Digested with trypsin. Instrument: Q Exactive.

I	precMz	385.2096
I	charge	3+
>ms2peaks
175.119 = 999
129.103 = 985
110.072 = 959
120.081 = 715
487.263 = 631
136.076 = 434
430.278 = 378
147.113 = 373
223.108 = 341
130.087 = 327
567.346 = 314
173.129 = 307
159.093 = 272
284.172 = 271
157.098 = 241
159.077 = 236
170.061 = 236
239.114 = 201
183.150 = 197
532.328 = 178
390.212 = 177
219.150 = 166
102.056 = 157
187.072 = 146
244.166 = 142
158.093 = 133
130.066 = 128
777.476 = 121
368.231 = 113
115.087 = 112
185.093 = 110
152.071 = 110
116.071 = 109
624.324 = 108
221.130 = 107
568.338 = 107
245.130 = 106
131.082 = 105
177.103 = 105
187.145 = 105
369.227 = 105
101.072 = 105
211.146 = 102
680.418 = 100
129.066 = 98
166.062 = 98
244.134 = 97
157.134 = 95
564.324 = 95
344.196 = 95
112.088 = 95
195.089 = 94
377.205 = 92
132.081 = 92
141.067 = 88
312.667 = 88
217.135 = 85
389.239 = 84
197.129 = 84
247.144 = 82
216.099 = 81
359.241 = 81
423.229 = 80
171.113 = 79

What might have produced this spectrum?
{"SPFVVHPGTGR": 0.99}

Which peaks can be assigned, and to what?
110.072 -> Imm-H | 112.088 -> Imm-R-NH3 | 120.081 -> Imm-F | 157.098 -> a2 | 158.093 -> y1-NH3 | 175.119 -> y1 | 185.093 -> b2 | 216.099 -> int GTG | 244.134 -> y5²⁺ | 312.667 -> y6²⁺ | 344.196 -> int PFV | 390.212 -> y4 | 487.263 -> y5 | 624.324 -> y6

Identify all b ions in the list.
b2.

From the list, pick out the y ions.
y1, y4, y5 and y6.

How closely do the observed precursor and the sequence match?
The calculated value is m/z 385.2086, and the resulting error is +2.6 ppm.

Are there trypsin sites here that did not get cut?
Missed cleavages: none.